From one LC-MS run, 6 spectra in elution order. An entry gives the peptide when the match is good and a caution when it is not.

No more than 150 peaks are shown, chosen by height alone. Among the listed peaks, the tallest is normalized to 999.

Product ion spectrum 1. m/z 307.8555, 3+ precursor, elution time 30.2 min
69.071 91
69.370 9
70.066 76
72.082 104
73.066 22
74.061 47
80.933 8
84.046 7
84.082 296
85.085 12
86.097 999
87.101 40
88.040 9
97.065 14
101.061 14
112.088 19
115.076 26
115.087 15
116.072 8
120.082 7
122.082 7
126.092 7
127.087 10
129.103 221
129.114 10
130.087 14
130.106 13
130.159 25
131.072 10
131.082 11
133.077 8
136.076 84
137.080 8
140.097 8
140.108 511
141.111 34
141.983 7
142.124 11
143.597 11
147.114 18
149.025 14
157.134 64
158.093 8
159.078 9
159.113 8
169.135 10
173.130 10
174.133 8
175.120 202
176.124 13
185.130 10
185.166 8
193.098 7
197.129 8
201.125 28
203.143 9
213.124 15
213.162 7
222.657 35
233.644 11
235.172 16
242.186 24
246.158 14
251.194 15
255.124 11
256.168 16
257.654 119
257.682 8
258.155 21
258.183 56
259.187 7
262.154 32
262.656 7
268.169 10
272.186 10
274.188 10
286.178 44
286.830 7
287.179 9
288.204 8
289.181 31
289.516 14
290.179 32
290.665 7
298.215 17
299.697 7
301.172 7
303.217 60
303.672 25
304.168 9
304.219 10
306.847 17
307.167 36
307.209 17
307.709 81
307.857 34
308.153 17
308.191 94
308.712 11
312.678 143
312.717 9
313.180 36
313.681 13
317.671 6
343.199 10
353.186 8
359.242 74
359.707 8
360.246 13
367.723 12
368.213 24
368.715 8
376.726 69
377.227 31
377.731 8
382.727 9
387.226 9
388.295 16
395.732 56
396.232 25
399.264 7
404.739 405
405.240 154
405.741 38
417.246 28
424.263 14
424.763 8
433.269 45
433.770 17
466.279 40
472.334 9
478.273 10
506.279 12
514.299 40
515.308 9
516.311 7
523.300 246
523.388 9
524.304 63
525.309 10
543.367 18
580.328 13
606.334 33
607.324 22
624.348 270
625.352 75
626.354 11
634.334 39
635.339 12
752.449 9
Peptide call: IK(prop)TGYKR
Probability correct: 0.90
Interpreted peaks:
ion	m/z
immonium T	74.061
immonium K-NH3	84.082
immonium K-NH3 iso1	85.085
immonium L/I	86.097
immonium L/I iso1	87.101
immonium R-NH3	112.088
immonium R	129.114
int TG-CO	131.082
immonium Y	136.076
immonium Y iso1	137.080
y2-NH3++	143.597
y1-NH3	158.093
int TG	159.078
y1	175.120
y1 iso1	176.124
y3++	233.644
int K(prop)T-CO	258.183
int K(prop)T-CO iso1	259.187
y4++	262.154
y4++ iso1	262.656
int K(prop)T-H2O	268.169
int K(prop)T	286.178
int K(prop)T iso1	287.179
b2	298.215
b5-H2O++	301.172
y2	303.217
y5-H2O++	303.672
y5-NH3++	304.168
y2 iso1	304.219
parent+++	307.857
y5++	312.678
y5++ iso1	313.180
y5++ iso2	313.681
int K(prop)TG	343.199
y6-H2O++	395.732
y6-H2O++ iso1	396.232
b3	399.264
y6++	404.739
y6++ iso1	405.240
y6++ iso2	405.741
y3	466.279
y4-NH3	506.279
y4	523.300
y4 iso1	524.304
y4 iso2	525.309
y5-H2O	606.334
y5-NH3	607.324
y5	624.348
y5 iso1	625.352
y5 iso2	626.354

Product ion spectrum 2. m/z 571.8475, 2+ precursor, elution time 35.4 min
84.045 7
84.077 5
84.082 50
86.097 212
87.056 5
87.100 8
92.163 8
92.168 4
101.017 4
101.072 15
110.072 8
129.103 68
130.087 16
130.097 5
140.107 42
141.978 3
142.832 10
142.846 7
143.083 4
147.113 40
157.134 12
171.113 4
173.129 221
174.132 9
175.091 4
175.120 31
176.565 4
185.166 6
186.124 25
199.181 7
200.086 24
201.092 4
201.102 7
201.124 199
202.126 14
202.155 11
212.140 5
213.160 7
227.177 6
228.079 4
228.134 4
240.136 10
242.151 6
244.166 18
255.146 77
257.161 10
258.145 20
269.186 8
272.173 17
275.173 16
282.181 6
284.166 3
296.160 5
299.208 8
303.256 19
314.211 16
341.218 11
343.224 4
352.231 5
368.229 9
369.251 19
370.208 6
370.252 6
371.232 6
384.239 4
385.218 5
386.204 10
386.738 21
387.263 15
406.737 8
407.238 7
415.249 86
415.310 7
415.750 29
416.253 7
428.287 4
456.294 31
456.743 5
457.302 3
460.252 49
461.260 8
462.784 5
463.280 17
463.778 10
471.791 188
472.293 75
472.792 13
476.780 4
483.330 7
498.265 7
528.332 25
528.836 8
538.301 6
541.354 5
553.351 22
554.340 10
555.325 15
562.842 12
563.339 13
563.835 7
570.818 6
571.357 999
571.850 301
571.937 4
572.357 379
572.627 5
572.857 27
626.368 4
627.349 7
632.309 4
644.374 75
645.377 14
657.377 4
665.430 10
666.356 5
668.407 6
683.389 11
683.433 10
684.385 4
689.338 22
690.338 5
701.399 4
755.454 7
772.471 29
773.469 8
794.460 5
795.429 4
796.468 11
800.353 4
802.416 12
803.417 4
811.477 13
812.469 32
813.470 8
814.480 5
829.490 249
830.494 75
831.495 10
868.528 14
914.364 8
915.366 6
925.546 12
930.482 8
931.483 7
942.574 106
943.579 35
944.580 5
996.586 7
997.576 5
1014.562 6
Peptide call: SLIGKK(prop)GQQK
Probability correct: 0.90
Interpreted peaks:
ion	m/z
immonium Q-NH3	84.045
immonium K-NH3	84.082
immonium L/I	86.097
immonium L/I iso1	87.100
immonium Q	101.072
y1-H2O	129.103
y1-NH3	130.087
y1	147.113
int IG	171.113
a2	173.129
a2 iso1	174.132
int GK	186.124
int LI-CO	199.181
b2	201.124
b2 iso1	202.126
int LI	227.177
int K(prop)G	242.151
y2-H2O	257.161
y2-NH3	258.145
y2	275.173
int IGK	299.208
b3	314.211
int K(prop)GQ	370.208
b4	371.232
y3-H2O	385.218
y3-NH3	386.204
y6++	386.738
y7-NH3++	406.737
y7-NH3++ iso1	407.238
y7++	415.249
y7++ iso1	415.750
y7++ iso2	416.253
y4	460.252
y4 iso1	461.260
y8-NH3++	463.280
y8-NH3++ iso1	463.778
y8++	471.791
y8++ iso1	472.293
y8++ iso2	472.792
int IGKK(prop)	483.330
int K(prop)GQQ	498.265
y9++	528.332
y9++ iso1	528.836
parent-H2O++	562.842
parent-NH3++	563.339
parent++	571.850
parent++ iso1	572.357
parent++ iso2	572.857
y5-NH3	627.349
y5	644.374
y5 iso1	645.377
b6-H2O	665.430
y6	772.471
y6 iso1	773.469
y7-NH3	812.469
y7-NH3 iso1	813.470
y7-NH3 iso2	814.480
y7	829.490
y7 iso1	830.494
y7 iso2	831.495
b8	868.528
y8-NH3	925.546
y8	942.574
y8 iso1	943.579
y8 iso2	944.580
b9	996.586

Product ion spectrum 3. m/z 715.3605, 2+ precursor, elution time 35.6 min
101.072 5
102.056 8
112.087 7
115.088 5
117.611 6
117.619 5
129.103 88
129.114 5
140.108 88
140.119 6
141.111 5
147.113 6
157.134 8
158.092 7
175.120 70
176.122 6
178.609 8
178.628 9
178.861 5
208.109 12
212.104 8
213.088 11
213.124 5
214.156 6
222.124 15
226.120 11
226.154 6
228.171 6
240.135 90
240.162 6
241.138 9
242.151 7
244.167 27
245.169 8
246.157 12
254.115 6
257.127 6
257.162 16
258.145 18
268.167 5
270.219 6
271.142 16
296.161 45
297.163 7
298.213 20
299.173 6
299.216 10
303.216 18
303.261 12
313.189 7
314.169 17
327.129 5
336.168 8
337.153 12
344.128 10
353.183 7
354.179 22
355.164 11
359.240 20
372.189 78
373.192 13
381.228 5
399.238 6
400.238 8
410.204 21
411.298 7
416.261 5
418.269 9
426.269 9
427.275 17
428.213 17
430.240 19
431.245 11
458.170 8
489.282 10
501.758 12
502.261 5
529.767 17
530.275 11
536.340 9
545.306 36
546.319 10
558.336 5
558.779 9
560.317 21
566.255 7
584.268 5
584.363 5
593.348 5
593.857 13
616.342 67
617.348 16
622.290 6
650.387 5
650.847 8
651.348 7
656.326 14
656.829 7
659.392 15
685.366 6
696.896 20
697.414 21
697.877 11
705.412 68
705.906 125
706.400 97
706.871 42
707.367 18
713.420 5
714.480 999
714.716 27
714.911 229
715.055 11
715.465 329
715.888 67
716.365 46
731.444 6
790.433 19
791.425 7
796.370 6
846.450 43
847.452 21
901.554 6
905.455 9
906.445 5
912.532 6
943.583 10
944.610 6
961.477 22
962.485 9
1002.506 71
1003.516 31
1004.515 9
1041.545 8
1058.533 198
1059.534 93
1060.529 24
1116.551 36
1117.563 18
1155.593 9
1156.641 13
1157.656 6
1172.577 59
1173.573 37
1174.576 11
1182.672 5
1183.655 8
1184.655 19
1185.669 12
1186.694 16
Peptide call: none found

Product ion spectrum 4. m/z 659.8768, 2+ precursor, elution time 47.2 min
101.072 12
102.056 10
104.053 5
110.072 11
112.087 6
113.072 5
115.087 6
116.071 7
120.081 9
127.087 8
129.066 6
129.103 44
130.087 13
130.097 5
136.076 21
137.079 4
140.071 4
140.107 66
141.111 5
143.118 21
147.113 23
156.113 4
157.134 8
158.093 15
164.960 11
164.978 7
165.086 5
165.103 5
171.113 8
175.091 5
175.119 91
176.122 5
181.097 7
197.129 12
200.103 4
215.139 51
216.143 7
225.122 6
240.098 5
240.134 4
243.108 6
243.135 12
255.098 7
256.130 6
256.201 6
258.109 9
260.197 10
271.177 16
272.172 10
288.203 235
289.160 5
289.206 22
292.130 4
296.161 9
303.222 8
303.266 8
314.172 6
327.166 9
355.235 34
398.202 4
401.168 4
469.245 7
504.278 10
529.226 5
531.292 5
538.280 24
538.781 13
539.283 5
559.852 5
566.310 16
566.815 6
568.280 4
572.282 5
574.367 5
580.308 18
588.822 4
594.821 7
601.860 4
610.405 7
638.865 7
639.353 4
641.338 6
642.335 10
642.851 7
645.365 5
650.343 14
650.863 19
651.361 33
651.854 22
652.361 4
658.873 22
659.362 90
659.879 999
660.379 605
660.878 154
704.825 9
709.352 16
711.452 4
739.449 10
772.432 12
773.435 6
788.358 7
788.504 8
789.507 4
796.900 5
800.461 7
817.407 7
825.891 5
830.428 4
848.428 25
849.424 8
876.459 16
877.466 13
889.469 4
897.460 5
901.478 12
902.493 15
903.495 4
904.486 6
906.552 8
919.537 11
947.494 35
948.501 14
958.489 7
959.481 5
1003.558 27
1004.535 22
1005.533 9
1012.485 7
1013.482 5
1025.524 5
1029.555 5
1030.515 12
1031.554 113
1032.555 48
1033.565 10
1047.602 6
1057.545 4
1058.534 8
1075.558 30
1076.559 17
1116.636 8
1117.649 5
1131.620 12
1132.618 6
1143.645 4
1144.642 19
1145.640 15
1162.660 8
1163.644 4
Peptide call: GLK(prop)VREYELR
Probability correct: 0.90
Interpreted peaks:
ion	m/z
immonium E	102.056
immonium R-NH3	112.087
immonium Y	136.076
immonium Y iso1	137.079
a2	143.118
y1-NH3	158.093
b2	171.113
y1	175.119
y1 iso1	176.122
int EL-CO	215.139
int EL-CO iso1	216.143
int EL-H2O	225.122
int EL	243.135
y2-NH3	271.177
y2	288.203
y2 iso1	289.206
b3	355.235
y8-NH3++	566.310
y8-NH3++ iso1	566.815
y4	580.308
b5	610.405
parent-NH3++	651.361
parent++	659.879
parent++ iso1	660.379
parent++ iso2	660.878
y5	709.352
a6	711.452
b6	739.449
y6-NH3	848.428
y6-NH3 iso1	849.424
y7-NH3	947.494
y7-NH3 iso1	948.501
a8	1003.558
b8	1031.554
b8 iso1	1032.555
b8 iso2	1033.565
y8-NH3	1131.620
y8-NH3 iso1	1132.618
b9	1144.642
b9 iso1	1145.640

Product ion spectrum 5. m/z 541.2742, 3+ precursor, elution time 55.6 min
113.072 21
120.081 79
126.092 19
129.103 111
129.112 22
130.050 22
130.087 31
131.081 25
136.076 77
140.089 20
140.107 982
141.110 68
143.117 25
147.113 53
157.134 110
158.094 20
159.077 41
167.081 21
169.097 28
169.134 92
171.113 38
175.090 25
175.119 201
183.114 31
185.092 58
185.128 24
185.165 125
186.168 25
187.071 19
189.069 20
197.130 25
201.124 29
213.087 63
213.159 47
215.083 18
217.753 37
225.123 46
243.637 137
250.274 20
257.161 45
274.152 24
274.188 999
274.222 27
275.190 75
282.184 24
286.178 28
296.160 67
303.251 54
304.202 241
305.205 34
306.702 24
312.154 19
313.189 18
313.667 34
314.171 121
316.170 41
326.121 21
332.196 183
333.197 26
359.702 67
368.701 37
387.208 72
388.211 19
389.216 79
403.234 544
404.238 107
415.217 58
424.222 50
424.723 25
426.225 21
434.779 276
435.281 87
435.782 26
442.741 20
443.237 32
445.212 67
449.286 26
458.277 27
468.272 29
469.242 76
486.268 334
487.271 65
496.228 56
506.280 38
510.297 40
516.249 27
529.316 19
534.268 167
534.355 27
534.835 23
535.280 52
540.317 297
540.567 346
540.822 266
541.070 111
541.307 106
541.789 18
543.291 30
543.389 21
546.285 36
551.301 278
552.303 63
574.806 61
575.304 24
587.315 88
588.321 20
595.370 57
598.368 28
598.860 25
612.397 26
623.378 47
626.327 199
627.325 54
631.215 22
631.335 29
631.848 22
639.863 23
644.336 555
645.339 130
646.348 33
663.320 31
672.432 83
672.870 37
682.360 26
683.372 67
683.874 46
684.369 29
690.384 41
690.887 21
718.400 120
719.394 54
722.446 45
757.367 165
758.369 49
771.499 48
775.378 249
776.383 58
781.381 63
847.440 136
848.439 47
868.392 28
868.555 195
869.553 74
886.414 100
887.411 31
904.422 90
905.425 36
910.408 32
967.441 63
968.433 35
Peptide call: K(prop)FAMK(prop)EMGTPDVR
Probability correct: 0.80
Other candidates: (prop)-KFAMK(prop)EMGTPDVR [0.10]
The doubt is over which residue is modified.
Interpreted peaks for the first candidate:
ion	m/z
immonium F	120.081
immonium R	129.112
int GT-CO	131.081
a1	157.134
y1-NH3	158.094
int GT	159.077
y1	175.119
int PD-CO	185.092
int MG	189.069
int PD	213.087
y4++	243.637
y2-NH3	257.161
y2	274.188
y2 iso1	275.190
int K(prop)E-CO	286.178
int K(prop)E-H2O	296.160
a2	304.202
a2 iso1	305.205
int PDV	312.154
y6-H2O++	313.667
int K(prop)E	314.171
int MK(prop)	316.170
b2	332.196
b2 iso1	333.197
b5++	359.702
int AMK(prop)	387.208
int AMK(prop) iso1	388.211
y3	389.216
b3	403.234
b3 iso1	404.238
b6-H2O++	415.217
b6++	424.222
b6++ iso1	424.723
int MK(prop)E	445.212
y4-NH3	469.242
y4	486.268
y4 iso1	487.271
int AMK(prop)E	516.249
y5	587.315
y5 iso1	588.321
y6-H2O	626.327
y6-H2O iso1	627.325
y6	644.336
y6 iso1	645.339
b5	718.400
y7-H2O	757.367
y7-H2O iso1	758.369
y7	775.378
y7 iso1	776.383
b6	847.440
b6 iso1	848.439
y8-H2O	886.414
y8-H2O iso1	887.411
y8	904.422
y8 iso1	905.425

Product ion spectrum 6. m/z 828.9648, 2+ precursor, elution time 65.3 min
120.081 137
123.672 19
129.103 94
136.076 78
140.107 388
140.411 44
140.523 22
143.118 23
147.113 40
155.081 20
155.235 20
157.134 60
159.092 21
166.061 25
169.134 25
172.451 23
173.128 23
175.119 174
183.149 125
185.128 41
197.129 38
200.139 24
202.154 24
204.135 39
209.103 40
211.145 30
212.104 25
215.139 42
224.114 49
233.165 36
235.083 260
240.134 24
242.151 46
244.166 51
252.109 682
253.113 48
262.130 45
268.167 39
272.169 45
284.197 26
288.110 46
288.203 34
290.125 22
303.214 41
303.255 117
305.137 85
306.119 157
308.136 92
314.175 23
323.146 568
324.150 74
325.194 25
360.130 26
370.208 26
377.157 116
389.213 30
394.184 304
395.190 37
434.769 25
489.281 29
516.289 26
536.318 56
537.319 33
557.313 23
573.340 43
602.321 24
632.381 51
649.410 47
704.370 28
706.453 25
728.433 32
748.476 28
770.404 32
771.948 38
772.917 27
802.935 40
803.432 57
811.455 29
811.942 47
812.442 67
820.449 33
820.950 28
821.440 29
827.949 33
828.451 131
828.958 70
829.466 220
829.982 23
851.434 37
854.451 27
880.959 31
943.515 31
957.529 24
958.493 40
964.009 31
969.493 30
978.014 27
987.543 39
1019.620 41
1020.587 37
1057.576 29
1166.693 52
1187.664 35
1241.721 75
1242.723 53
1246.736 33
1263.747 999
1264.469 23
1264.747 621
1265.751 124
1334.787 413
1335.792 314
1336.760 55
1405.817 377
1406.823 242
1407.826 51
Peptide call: NHAAPFSK(prop)VLTFLR
Probability correct: 0.85
Other candidates: something else [0.15]
Interpreted peaks:
ion	m/z
immonium F	120.081
y1	175.119
int LT-H2O	197.129
int HA	209.103
int LT	215.139
a2	224.114
b2-NH3	235.083
int AAP	240.134
b2	252.109
b2 iso1	253.113
int K(prop)V	284.197
y2	288.203
b3-H2O	305.137
b3-NH3	306.119
b3	323.146
b3 iso1	324.150
b4-NH3	377.157
b4	394.184
b4 iso1	395.190
y4	536.318
y4 iso1	537.319
y10++	632.381
y5	649.410
int PFSK(prop)VL	728.433
y6	748.476
y13++	771.948
parent-NH3++	820.449
parent-NH3++ iso1	820.950
y8	1019.620
y9	1166.693
y10	1263.747
y10 iso1	1264.747
y10 iso2	1265.751
y11	1334.787
y11 iso1	1335.792
y12	1405.817
y12 iso1	1406.823
y12 iso2	1407.826

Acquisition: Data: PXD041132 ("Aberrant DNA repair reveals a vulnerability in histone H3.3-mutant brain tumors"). The origin of the sample is Homo sapiens. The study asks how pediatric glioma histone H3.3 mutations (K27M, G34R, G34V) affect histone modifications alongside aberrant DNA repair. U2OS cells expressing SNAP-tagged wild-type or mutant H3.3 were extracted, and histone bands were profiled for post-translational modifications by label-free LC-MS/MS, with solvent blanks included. Total extracts run on SDS-PAGE; histone and SNAP-H3.3 bands excised, propionylated, trypsin digested, C8 StageTip cleaned; C18 nanoLC 50-min gradient, Q Exactive HF DDA top10. Recorded for this sample: strain: U2OS; material: cells (histone gel bands from total extract). Digest: trypsin. Measured on Q Exactive HF (HCD).